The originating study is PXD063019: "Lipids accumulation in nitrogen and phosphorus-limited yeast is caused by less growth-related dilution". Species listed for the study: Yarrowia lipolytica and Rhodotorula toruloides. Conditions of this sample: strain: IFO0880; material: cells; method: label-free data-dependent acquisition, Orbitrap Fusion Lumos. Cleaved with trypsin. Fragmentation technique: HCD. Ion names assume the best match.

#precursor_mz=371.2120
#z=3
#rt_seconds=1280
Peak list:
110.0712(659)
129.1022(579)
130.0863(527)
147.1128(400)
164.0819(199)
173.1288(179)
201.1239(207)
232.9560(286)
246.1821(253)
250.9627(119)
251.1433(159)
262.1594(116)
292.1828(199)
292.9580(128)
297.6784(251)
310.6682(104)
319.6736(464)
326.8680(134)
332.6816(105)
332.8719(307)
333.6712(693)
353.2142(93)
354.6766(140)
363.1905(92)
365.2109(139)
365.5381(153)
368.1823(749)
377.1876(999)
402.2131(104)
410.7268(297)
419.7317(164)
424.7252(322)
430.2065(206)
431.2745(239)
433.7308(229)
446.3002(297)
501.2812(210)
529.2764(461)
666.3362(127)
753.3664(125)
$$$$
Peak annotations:
* 110.0712 = imm. H
* 129.1022 = y_1-H2O+
* 130.0863 = y_1-NH3+
* 147.1128 = y_1+
* 173.1288 = int TV-CO
* 201.1239 = int TV
* 246.1821 = y_2+
* 292.1828 = y_5++
* 332.8719 = y_9+++
* 333.6712 = b_6++
* 365.2109 = p-H2O+++
* 365.5381 = p-NH3+++
* 368.1823 = b_7-H2O++
* 377.1876 = b_7++
* 402.2131 = a_4+
* 424.7252 = b_8-H2O++
* 430.2065 = b_4+
* 433.7308 = b_8++
* 446.3002 = y_4+
* 501.2812 = a_5+
* 529.2764 = b_5+
* 666.3362 = b_6+
* 753.3664 = b_7+
Candidate sequences:
- N[Deamidated]GRTVHSLVK | 0.95
Modified residues: deamidation on N1
Elemental formula: C47H82N16O15
Calculated monoisotopic mass: 1110.6146 Da
Measured neutral mass: 1110.614 Da